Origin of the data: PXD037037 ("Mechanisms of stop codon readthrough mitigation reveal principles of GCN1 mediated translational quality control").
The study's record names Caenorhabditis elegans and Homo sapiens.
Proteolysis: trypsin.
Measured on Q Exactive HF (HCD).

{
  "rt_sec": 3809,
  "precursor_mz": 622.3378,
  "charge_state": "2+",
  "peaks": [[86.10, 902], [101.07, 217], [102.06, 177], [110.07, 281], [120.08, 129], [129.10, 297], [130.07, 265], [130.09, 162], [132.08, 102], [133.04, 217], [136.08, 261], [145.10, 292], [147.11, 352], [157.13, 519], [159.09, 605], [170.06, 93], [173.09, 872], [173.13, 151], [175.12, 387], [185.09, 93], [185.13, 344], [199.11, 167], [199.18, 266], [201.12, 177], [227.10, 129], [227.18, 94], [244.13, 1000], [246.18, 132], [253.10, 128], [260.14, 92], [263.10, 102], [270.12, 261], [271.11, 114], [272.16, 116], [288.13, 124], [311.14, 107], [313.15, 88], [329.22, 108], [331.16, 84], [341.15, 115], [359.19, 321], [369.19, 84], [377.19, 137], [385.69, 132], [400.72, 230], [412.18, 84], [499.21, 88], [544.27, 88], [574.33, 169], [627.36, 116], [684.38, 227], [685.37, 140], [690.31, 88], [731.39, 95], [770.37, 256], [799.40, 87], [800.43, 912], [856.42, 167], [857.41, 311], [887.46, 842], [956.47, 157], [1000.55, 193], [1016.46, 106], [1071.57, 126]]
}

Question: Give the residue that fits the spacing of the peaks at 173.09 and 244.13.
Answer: The match is alanine (A): gap 71.04, residue mass 71.04.

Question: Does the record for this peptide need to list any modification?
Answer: No reportable modification.

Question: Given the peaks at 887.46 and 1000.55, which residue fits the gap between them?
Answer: With a residue mass of 113.08, leucine or isoleucine (L/I) matches the gap of 113.09.

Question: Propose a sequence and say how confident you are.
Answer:
#1 TAAISPESAAAVR	99%

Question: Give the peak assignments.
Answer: 244.13 -> b3, 800.43 -> y8, 86.10 -> immonium L/I, 173.09 -> b2, 887.46 -> y9, 175.12 -> y1, 145.10 -> a2, 400.72 -> y8++, 1000.55 -> y10, 102.06 -> immonium E, 574.33 -> y6, 272.16 -> int AIS